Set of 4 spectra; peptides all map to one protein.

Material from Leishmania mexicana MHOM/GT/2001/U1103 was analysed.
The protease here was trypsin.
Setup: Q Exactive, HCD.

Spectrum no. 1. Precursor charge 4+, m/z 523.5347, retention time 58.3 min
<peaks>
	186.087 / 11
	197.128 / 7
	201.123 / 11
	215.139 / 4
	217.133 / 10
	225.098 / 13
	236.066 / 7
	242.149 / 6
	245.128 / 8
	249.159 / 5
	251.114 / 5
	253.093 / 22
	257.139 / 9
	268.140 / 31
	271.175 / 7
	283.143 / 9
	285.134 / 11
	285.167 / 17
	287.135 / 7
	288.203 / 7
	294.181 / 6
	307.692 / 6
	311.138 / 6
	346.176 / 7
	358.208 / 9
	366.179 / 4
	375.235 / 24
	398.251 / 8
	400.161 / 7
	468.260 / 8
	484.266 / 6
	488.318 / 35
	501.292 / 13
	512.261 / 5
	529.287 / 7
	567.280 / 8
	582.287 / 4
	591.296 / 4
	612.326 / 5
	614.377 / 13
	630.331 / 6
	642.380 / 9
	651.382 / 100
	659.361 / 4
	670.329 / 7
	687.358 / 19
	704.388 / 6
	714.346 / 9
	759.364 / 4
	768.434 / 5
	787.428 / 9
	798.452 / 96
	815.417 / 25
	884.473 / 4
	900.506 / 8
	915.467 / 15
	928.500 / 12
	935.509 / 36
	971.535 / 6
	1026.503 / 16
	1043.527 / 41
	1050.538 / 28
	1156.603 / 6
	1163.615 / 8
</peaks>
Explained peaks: y(2) +LR at 288.20; y(3) +S at 375.24; y(4) +L at 488.32; y(5) +Y at 651.38; y(6) +F at 798.45; y(7) +H at 935.51; y(7)^2 at 468.26; y(8) +D at 1050.54; y(9) +I at 1163.62; b(2) +IQ at 242.15; b(3) +R at 398.25; b(8) at 928.50; b(10) +ID at 1156.60; y(2)-17 at 271.18; y(3)-17 at 358.21; a(8) at 900.51; int GQ at 186.09; int LS at 201.12; int PF-28 at 217.13; int DH-28 at 225.10; int PF at 245.13; int DH at 253.09; int HF-28 at 257.14; int FY-28 at 283.14; int HF at 285.13; int QR at 285.17; int TGQ at 287.14; int FY at 311.14; int PFT at 346.18; int IDH at 366.18; int DHF at 400.16; int QRPF at 529.29
Likeliest peptide: IQRPFTGQIDHFYLSLR 0.99

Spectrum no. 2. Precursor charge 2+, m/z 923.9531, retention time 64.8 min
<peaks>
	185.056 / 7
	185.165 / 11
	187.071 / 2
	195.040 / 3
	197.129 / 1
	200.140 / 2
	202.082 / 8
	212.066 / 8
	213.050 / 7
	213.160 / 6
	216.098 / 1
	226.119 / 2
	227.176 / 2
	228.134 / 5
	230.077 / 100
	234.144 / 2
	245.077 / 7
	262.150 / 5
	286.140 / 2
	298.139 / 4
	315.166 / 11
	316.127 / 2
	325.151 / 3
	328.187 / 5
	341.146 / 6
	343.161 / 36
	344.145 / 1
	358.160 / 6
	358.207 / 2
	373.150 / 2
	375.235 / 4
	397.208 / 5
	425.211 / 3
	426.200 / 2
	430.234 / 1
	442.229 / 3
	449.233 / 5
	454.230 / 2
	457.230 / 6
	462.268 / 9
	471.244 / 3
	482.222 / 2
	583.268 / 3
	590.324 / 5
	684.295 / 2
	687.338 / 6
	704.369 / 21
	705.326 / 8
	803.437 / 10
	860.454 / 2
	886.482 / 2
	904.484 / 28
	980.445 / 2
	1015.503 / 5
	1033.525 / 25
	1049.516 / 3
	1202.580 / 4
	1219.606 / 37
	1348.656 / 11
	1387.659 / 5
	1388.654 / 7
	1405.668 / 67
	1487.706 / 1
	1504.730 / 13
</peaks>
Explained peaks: y(2) +SR at 262.15; y(3) +L at 375.24; y(4) +S at 462.27; y(5) +Q at 590.32; y(6) +N at 704.37; y(7) +V at 803.44; y(8) +T at 904.48; y(9) +E at 1033.53; y(10) +W at 1219.61; y(11) +E at 1348.66; y(12) +G at 1405.67; y(13) +V at 1504.73; b(2) +DN at 230.08; b(3) +L at 343.16; b(4) +V at 442.23; y(3)-17 at 358.21; y(6)-17 at 687.34; y(8)-18 at 886.48; y(10)-17 at 1202.58; y(12)-18 at 1387.66; y(12)-17 at 1388.65; y(13)-17 at 1487.71; b(2)-18 at 212.07; b(2)-17 at 213.05; b(3)-18 at 325.15; b(5)-17 at 482.22; a(2) at 202.08; a(3) at 315.17; int LV-28 at 185.17; int GE at 187.07; int NL-28 at 200.14; int LV at 213.16; int QS at 216.10; int NL at 228.13; int VGE at 286.14; int EW at 316.13; int GEW at 373.15
Likeliest peptide: DNLVGEWETVNQSLSR 0.99

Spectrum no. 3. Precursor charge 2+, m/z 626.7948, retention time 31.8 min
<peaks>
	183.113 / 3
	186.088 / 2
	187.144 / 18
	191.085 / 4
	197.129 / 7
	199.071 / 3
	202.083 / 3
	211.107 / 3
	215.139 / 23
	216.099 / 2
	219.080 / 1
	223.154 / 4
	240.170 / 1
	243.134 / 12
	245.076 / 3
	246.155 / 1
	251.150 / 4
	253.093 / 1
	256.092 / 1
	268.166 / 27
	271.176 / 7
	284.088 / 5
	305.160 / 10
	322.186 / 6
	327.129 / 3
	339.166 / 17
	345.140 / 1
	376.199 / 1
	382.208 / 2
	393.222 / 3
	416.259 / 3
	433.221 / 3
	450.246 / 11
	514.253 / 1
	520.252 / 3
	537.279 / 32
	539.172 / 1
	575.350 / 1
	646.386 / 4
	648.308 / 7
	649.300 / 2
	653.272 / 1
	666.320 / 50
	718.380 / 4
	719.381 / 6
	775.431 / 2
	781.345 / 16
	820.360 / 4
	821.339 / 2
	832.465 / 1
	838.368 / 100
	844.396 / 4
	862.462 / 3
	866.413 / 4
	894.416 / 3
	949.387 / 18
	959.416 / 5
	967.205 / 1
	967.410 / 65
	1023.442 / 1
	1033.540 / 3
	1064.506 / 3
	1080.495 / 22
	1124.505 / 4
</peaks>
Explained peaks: y(2) +FR at 322.19; y(3) +A at 393.22; y(4) +G at 450.25; y(5) +S at 537.28; y(6) +E at 666.32; y(7) +D at 781.35; y(8) +G at 838.37; y(9) +E at 967.41; y(10) +L at 1080.50; y(2)-17 at 305.16; y(3)-17 at 376.20; y(4)-17 at 433.22; y(5)-17 at 520.25; y(6)-18 at 648.31; y(6)-17 at 649.30; y(8)-18 at 820.36; y(8)-17 at 821.34; b(3)-18 at 268.17; int TL-28 at 187.14; int TL-18 at 197.13; int TL at 215.14; int SGA at 216.10; int LE at 243.13; int DE at 245.08; int ESGA at 345.14
Likeliest peptide: ATLEGDESGAFR 0.99

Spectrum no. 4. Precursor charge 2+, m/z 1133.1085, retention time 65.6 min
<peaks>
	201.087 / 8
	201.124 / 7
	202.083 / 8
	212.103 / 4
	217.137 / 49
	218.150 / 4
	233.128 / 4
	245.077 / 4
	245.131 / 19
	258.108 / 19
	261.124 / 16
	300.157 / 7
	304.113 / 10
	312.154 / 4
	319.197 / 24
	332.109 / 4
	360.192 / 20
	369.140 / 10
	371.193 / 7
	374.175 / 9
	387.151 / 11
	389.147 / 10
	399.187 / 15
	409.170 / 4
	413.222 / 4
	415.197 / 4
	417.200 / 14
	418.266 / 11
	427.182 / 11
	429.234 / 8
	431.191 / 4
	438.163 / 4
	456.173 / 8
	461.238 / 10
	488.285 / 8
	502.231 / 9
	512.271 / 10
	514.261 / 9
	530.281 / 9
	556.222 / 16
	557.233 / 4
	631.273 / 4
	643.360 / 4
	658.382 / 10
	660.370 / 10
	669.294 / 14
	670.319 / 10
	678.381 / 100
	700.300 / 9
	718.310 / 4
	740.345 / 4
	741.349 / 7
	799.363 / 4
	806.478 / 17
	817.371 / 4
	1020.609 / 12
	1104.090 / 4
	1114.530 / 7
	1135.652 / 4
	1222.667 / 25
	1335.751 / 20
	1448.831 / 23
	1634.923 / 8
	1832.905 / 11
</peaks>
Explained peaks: y(2) +AK at 218.15; y(3) +T at 319.20; y(4) +V at 418.27; y(6) +PY at 678.38; y(7) +K at 806.48; y(9) +TL at 1020.61; y(11) +SD at 1222.67; y(12) +L at 1335.75; y(13) +L at 1448.83; y(15) +SV at 1634.92; b(2) +MI at 245.13; b(3) +E at 374.18; b(4) +G at 431.19; b(5) +A at 502.23; b(6) +E at 631.27; b(7) +S at 718.31; b(8) +V at 817.37; y(2)-17 at 201.12; y(6)-18 at 660.37; b(7)-18 at 700.30; b(8)-18 at 799.36; a(2) at 217.14; int AE at 201.09; int PY-28 at 233.13; int EGA at 258.11; int PY at 261.12; int IEG at 300.16; int SDT at 304.11; int PYV at 360.19; int IEGA at 371.19; int EGAE at 387.15; int LSDT at 417.20; int ESVL at 429.23; int PYVT at 461.24; int KPYV at 488.29
Likeliest peptide: MIEGAESVLLSDTLKPYVTAK 0.99

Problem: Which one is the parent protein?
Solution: Uncharacterized protein (LMXM_09_1510, E9AN04).